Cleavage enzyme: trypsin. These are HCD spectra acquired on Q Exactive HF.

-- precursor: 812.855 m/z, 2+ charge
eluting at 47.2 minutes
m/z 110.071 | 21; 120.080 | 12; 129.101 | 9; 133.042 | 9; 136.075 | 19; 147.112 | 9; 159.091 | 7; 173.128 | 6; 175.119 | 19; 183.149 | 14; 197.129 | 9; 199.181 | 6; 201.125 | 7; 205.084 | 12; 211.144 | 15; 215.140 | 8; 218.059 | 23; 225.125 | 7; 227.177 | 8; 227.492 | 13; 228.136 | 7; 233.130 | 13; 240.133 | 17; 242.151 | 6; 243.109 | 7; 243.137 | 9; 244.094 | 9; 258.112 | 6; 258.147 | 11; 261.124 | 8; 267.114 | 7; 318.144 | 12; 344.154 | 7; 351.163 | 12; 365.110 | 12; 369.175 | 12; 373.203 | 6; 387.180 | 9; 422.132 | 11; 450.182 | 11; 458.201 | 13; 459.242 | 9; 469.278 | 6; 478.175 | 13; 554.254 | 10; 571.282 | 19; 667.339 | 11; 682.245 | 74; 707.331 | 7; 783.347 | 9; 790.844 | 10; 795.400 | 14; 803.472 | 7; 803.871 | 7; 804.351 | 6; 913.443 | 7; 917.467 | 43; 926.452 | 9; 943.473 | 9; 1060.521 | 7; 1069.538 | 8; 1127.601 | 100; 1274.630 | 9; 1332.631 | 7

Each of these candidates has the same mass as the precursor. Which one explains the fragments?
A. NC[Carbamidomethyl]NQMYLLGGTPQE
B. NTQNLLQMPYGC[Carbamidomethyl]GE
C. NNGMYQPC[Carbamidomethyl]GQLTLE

NTQNLLQMPYGC[Carbamidomethyl]GE, choice B. b and y ions matched: 0 for A, 8 for B and 0 for C.

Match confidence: confident
Fragment assignments: 205.084 -> y2, 365.110 -> y3, 422.132 -> y4, 682.245 -> y6, 344.154 -> b3, 458.201 -> b4, 571.282 -> b5, 943.473 -> b8, 554.254 -> b5-NH3, 667.339 -> b6-NH3, 795.400 -> b7-NH3, 926.452 -> b8-NH3, 804.351 -> precursor-NH3++, 318.144 -> int. PYG, 469.278 -> int. QNLL, 478.175 -> int. PYGC[Carbamidomethyl], 133.042 -> imm C(cam), 136.075 -> imm Y